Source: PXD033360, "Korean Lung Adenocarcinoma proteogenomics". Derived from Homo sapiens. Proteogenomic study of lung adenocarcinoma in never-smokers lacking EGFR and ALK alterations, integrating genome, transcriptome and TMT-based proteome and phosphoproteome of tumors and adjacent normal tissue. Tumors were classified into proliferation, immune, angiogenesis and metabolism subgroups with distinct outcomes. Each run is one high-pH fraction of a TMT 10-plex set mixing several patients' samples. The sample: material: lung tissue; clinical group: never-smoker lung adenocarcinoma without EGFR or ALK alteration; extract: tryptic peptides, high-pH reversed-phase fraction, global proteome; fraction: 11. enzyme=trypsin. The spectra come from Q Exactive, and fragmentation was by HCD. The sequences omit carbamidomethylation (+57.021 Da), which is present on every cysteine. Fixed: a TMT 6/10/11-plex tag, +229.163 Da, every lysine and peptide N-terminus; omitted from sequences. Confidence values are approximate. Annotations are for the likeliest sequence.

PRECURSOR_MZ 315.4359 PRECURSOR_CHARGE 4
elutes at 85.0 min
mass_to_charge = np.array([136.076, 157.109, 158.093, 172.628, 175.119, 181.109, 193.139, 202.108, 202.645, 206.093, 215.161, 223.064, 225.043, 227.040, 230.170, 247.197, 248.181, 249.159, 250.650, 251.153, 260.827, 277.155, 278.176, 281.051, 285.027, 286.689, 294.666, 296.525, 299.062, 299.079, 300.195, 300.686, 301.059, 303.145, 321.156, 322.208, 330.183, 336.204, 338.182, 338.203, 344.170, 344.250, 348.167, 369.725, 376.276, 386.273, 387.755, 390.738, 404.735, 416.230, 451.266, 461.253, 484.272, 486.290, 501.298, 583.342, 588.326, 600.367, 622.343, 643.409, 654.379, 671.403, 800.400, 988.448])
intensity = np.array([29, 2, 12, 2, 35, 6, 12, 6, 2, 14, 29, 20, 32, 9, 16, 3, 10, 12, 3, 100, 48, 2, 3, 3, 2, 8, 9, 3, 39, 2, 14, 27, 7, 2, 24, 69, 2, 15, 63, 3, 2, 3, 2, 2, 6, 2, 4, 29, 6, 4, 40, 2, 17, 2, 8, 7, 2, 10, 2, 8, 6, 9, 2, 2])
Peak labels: 175.119 (y1), 338.182 (y2), 451.266 (y3), 588.326 (y4), 294.666 (y4²⁺), 330.183 (y5²⁺), 386.273 (b1), 501.298 (b2), 251.153 (b2²⁺), 600.367 (b3), 300.686 (b3²⁺), 671.403 (b4), 336.204 (b4²⁺), 404.735 (b5²⁺), 157.109 (y1-H2O), 158.093 (y1-NH3), 321.156 (y2-NH3), 484.272 (b2-NH3), 583.342 (b3-NH3), 654.379 (b4-NH3), 643.409 (a4), 249.159 (int(LY-CO)), 277.155 (int(LY)), 136.076 (immonium Y), 230.170 (intact tag)
Best match: RDVAHLYR (prob. 0.99)
PTMs: only the fixed ones
Molecular formula: C53[13C]4H92N17[15N]O14
Explained intensity: 53%
Protein match: Putative GTP-binding protein 6 (GTPBP6, O43824)
Measured neutral mass: 1257.714 Da